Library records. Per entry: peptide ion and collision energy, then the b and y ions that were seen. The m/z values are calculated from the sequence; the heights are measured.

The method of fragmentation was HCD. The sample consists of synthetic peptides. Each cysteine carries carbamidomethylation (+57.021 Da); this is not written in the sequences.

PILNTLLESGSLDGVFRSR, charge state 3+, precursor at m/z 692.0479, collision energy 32
'175.119': 0.031 <y1>
'211.144': 0.417 <b2>
'262.151': 0.021 <y2>
'324.228': 0.094 <b3>
'361.209': 0.198 <y6++>
'438.271': 0.042 <b4>
'539.319': 0.031 <b5>
'547.291': 0.031 <y10++>
'565.320': 0.021 <y4>
'590.807': 0.135 <y11++>
'652.403': 0.031 <b6>
'655.328': 0.115 <y12++>
'711.870': 0.250 <y13++>
'721.410': 0.260 <y6>
'768.412': 0.208 <y14++>
'818.936': 0.229 <y15++>
'875.958': 0.479 <y16++>
'932.500': 1.000 <y17++>
'989.042': 0.167 <y18++>
'1093.575': 0.010 <y10>
'1180.607': 0.010 <y11>

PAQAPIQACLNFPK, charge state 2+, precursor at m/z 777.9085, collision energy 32
'147.113': 0.050 <y1>
'169.097': 0.190 <b2>
'244.166': 0.290 <y2>
'297.156': 1.000 <b3>
'368.193': 0.420 <b4>
'391.234': 0.090 <y3>
'465.246': 0.040 <b5>
'505.277': 0.090 <y4>
'578.330': 0.030 <b6>
'594.316': 0.160 <y10++>
'618.361': 0.070 <y5>
'629.834': 0.050 <y11++>
'706.388': 0.030 <b7>
'777.425': 0.230 <b8>
'778.392': 0.230 <y6>
'849.429': 0.200 <y7>
'937.456': 0.010 <b9>
'977.487': 0.210 <y8>
'1050.540': 0.010 <b10>
'1090.571': 0.070 <y9>
'1164.583': 0.020 <b11>
'1187.624': 0.950 <y10>
'1258.661': 0.250 <y11>
'1311.651': 0.020 <b12>
'1386.720': 0.040 <y12>
'1457.757': 0.030 <y13>

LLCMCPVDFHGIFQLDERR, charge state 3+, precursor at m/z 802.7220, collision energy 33
'175.119': 0.150 <y1>
'227.175': 0.140 <b2>
'230.635': 0.030 <y3++>
'331.220': 0.060 <y2>
'387.206': 0.260 <b3>
'460.263': 0.160 <y3>
'518.247': 0.030 <b4>
'567.307': 0.030 <y9++>
'635.836': 0.050 <y10++>
'709.370': 0.550 <y11++>
'766.884': 0.090 <y12++>
'816.432': 0.080 <y6>
'864.944': 1.000 <y14++>
'944.960': 0.490 <y15++>
'963.501': 0.010 <y7>
'1010.480': 0.350 <y16++>
'1090.495': 0.330 <y17++>
'1147.037': 0.020 <y18++>
'1270.665': 0.010 <y10>

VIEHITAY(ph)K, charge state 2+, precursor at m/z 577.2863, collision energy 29
'147.113': 0.180 <y1>
'213.160': 0.470 <b2>
'342.202': 0.100 <b3>
'390.142': 0.280 <y2>
'406.689': 0.740 <y6++>
'461.180': 0.240 <y3>
'471.210': 0.840 <y7++>
'479.261': 0.350 <b4>
'527.752': 0.720 <y8++>
'562.227': 1.000 <y4>
'592.345': 0.260 <b5>
'675.311': 0.730 <y5>
'693.393': 0.080 <b6>
'764.430': 0.080 <b7>
'812.370': 0.680 <y6>
'941.413': 0.670 <y7>
'1007.460': 0.120 <b8>
'1054.497': 0.090 <y8>

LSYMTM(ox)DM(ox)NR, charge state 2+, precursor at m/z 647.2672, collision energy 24
'175.119': 0.044 <y1>
'201.123': 0.206 <b2>
'289.162': 0.059 <y2>
'364.187': 0.309 <b3>
'400.157': 0.118 <y6++>
'436.197': 0.088 <y3>
'465.678': 0.177 <y7++>
'495.227': 0.074 <b4>
'547.209': 0.926 <y8++>
'551.224': 0.206 <y4>
'590.725': 0.221 <y9++>
'596.275': 0.029 <b5>
'698.260': 0.294 <y5>
'799.307': 1.000 <y6>
'858.337': 0.015 <b7>
'930.348': 0.603 <y7>
'1093.411': 0.294 <y8>
'1180.443': 0.147 <y9>